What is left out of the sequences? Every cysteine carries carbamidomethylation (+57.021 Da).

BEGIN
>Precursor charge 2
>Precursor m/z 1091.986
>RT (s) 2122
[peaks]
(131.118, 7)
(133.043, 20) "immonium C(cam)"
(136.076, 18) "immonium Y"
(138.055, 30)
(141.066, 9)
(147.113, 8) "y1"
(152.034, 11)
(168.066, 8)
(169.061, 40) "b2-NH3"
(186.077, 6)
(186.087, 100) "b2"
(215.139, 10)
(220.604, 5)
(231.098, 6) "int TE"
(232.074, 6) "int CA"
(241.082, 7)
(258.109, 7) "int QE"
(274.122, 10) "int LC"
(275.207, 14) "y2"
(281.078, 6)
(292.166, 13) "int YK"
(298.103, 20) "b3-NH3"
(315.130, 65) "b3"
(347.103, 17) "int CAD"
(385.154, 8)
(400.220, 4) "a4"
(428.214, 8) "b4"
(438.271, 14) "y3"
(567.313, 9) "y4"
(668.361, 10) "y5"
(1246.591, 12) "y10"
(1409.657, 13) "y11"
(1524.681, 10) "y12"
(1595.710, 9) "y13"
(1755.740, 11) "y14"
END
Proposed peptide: GQELCADYSENTFTEYKK (99%)
PTMs: only the fixed ones
Monoisotopic mass: 2181.9525 Da
Share of listed intensity explained: 81%
Bond coverage: 12 of 17
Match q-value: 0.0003
Observed mass: 2181.957 Da

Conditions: Derived from Equus caballus. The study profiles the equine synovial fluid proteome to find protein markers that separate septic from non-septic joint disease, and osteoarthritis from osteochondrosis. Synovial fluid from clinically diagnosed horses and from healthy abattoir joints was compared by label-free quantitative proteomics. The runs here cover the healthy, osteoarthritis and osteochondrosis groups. Digested with trypsin. The instrument used was Q Exactive.